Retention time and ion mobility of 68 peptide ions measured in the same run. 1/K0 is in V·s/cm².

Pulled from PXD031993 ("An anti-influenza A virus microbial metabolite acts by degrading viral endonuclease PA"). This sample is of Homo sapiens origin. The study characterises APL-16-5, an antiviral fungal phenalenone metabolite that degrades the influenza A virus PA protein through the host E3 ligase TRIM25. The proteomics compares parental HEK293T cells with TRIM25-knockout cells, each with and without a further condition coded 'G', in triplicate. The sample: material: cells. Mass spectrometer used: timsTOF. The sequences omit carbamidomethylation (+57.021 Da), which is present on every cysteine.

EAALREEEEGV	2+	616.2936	18.8	0.899
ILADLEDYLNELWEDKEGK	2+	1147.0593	84.8	1.301
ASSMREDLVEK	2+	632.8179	12.9	0.953
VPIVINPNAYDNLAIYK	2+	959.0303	72.5	1.186
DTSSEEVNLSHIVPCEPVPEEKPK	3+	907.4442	47.9	1.114
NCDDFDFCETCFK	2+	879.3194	50.4	1.085
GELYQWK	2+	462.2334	31.3	0.791
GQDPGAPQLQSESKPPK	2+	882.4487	13.3	1.103
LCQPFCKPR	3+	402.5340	16.0	0.766
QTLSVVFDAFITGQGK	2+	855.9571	80.9	1.089
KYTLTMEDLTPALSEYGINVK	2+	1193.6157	73.9	1.314
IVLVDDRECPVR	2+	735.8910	29.2	1.032
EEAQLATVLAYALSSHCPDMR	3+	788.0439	80.5	1.057
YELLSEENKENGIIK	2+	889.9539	39.3	1.133
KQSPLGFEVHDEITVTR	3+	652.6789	39.3	0.915
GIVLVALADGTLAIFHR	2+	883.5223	87.1	1.213
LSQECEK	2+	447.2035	6.6	0.792
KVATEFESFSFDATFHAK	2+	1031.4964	53.1	1.216
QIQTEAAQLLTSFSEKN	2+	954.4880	86.2	1.221
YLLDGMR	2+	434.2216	37.5	0.792
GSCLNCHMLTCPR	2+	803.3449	23.8	1.080
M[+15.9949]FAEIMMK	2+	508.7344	40.5	0.840
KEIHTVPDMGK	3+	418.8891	9.5	0.815
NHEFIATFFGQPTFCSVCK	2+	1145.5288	68.4	1.257
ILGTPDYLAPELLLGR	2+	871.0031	83.4	1.112
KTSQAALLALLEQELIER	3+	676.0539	83.4	0.957
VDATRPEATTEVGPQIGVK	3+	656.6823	30.5	0.867
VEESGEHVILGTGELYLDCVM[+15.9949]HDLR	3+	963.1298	71.5	1.169
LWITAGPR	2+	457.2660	41.2	0.807
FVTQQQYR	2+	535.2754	13.2	0.882
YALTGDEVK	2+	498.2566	21.0	0.879
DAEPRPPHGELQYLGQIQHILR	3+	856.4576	58.5	1.092
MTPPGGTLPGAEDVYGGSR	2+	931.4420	43.5	1.122
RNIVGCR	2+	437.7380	7.1	0.790
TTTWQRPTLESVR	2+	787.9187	30.6	1.054
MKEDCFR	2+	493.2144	8.4	0.837
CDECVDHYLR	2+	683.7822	22.2	0.984
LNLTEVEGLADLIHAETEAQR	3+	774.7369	82.5	0.945
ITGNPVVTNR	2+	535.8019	14.6	0.860
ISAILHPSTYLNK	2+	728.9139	38.4	1.051
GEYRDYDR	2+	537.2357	7.1	0.872
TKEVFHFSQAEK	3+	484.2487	16.9	0.811
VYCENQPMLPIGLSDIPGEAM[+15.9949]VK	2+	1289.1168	75.6	1.330
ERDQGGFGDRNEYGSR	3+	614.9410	8.4	0.852
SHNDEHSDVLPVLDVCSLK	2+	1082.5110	53.9	1.217
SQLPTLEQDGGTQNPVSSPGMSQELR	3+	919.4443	50.2	0.989
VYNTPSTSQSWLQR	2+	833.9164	37.6	1.075
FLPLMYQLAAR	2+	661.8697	74.7	0.956
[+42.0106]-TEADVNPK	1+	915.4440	13.3	1.107
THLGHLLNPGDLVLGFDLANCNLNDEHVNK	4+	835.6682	73.8	1.028
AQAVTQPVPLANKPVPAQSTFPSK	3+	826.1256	40.2	1.101
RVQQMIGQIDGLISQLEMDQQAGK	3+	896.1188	81.6	0.994
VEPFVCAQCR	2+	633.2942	27.6	0.938
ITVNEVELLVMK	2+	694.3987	75.3	1.010
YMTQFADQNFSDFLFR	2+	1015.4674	82.3	1.187
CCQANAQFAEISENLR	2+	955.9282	48.0	1.132
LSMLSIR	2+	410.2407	42.8	0.785
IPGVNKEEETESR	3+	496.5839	10.3	0.802
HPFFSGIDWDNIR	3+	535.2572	63.5	0.799
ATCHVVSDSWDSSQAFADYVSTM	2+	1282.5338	73.1	1.324
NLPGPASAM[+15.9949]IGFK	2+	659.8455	35.5	0.976
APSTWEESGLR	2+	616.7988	28.0	0.917
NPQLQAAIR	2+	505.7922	22.2	0.847
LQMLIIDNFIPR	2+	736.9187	84.1	1.038
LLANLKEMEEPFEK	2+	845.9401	54.4	1.139
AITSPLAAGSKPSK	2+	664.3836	17.8	1.027
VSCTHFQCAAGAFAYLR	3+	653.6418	50.0	0.954
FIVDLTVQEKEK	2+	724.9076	43.6	1.067